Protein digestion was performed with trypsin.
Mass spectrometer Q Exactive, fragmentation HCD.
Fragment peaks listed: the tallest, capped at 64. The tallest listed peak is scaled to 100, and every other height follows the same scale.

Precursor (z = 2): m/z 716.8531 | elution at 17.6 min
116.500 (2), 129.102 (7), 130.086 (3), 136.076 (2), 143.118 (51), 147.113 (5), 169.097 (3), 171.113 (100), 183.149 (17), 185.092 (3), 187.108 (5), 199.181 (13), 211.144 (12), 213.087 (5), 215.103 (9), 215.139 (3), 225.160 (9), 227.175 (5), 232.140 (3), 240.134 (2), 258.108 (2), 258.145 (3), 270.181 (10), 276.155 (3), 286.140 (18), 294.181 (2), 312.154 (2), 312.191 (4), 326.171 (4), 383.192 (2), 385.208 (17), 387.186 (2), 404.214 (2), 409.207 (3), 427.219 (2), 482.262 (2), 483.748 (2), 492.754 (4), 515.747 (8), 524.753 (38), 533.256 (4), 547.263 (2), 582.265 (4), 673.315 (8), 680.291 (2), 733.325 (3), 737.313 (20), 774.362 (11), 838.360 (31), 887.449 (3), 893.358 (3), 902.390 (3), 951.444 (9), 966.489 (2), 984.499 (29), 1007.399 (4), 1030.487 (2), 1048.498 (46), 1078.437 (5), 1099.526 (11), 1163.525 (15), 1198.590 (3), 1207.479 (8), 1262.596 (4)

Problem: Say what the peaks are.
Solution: y1 +K (147.113) | y2 +E (276.155) | y3 +Q (404.214) | y4 +E (533.256) | y5 +M[+15.9949] (680.291) | y6 +G (737.313) | y7 +T (838.360) | y8 +L (951.444) | y9 +P (1048.498) | y9++ (524.753) | y10 +D (1163.525) | y10++ (582.265) | y11 +V (1262.596) | b2 +VA (171.113) | b3 +V (270.181) | b4 +D (385.208) | b5 +P (482.262) | y1-H2O (129.102) | y1-NH3 (130.086) | y2-H2O (258.145) | y3-NH3 (387.186) | y6-CH4SO (673.315) | y7-CH4SO (774.362) | y8-CH4SO (887.449) | y9-CH4SO (984.499) | y9-H2O (1030.487) | y9-CH4SO++ (492.754) | y9-H2O++ (515.747) | y10-CH4SO (1099.526) | y11-CH4SO (1198.590) | a2 (143.118) | int. PL-CO (183.149) | int. DP-CO (185.092) | int. VD-CO (187.108) | int. PL (211.144) | int. DP (213.087) | int. VD (215.103) | int. LT (215.139) | int. EQ (258.108) | int. AVD (286.140) | int. PLT-H2O (294.181) | int. VDP (312.154) | int. PLT (312.191) | int. DPL (326.171) | int. AVDP (383.192) | int. DPLT (427.219)

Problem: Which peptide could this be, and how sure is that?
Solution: VAVDPLTGM[+15.9949]EQEK (very strong)